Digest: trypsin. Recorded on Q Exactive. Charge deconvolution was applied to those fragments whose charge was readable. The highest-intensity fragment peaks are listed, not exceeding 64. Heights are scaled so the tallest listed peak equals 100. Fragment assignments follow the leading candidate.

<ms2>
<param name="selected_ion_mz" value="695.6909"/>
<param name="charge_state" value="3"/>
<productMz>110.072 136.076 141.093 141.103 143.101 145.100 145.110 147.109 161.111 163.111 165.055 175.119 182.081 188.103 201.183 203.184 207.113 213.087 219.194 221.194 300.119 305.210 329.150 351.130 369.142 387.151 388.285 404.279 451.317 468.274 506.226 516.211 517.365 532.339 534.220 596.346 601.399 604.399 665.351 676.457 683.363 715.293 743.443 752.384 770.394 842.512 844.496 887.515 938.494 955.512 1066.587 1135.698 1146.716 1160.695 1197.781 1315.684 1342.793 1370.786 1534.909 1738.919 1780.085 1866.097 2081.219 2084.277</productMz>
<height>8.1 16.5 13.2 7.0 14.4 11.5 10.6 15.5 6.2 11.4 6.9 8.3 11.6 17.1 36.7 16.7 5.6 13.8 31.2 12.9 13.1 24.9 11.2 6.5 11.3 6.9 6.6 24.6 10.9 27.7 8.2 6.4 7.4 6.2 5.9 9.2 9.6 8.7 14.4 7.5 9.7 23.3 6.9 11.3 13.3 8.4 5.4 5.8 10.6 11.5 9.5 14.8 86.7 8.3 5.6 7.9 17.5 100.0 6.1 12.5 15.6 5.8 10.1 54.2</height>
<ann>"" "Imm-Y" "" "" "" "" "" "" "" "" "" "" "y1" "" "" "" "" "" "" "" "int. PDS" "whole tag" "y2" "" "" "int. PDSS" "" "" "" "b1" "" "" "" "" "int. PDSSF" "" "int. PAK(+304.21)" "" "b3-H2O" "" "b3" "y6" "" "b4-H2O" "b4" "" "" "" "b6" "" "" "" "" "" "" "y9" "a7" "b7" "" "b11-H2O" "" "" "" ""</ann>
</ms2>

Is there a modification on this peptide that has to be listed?
Yes, it is modified: an iTRAQ 8-plex tag on the N-terminus and an iTRAQ 8-plex tag on K7.

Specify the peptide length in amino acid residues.
Peptide length = 13 residues.

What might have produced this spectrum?
(+304.21)-YQSSPAK(+304.21)PDSSFY, 0.99

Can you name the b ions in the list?
b1, b3, b4, b6 and b7.